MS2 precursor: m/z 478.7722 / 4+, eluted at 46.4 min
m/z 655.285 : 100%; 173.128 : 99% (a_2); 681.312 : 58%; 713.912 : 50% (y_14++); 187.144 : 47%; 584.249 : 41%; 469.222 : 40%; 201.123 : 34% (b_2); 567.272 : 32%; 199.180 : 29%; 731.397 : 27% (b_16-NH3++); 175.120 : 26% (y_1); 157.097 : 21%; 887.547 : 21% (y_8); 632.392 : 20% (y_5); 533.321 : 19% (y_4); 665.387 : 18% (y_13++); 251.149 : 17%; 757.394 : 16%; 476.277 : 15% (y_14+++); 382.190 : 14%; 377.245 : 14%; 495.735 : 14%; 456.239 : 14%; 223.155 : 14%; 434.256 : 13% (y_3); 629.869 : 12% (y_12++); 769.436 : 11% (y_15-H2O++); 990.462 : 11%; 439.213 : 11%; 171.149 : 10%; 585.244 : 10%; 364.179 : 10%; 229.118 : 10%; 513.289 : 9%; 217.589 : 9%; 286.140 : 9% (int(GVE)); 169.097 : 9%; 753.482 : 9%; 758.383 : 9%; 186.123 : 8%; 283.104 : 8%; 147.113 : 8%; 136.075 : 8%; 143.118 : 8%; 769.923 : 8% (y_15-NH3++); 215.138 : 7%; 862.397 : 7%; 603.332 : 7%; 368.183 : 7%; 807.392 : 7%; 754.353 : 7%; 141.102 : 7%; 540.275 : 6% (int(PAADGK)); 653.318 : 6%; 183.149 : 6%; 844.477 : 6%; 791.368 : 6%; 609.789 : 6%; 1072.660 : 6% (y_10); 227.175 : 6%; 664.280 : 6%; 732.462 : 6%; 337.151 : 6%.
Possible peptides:
- TVGVEPAADGKGVVVVMKR	confident, 99%
Modified residues: none
Bonds covered: 10 of 18
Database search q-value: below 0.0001
Source protein: Large ribosomal subunit protein eL28 (Rpl28, P41105)
Neutral mass: 1911.060 Da
Order not shown by the fragments: T1-V2, G3-E5, A8-D9, G10-K11, G12-V14, M17-K18
Further peaks fit a co-eluting peptide: HIMGQNVADYMR [z=3] - b_2 251.15, b_3 382.19, b_4 439.21, y_3 469.22, b_5 567.27, y_4 584.25, y_5 655.29, b_6 681.31, y_6 754.35

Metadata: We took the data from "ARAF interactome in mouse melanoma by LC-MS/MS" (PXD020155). Organism(s): Mus musculus. Sample details: strain: NRAS-mutated mouse melanoma cells; material: cultured melanoma cells; medium: HAM F-12 with 10% fetal bovine serum; extract: anti-ARAF immunoprecipitation, on-bead tryptic digest. The protein sample was treated with trypsin for digestion. The fragmentation method was HCD, and the measurements were made on Q Exactive HF-X.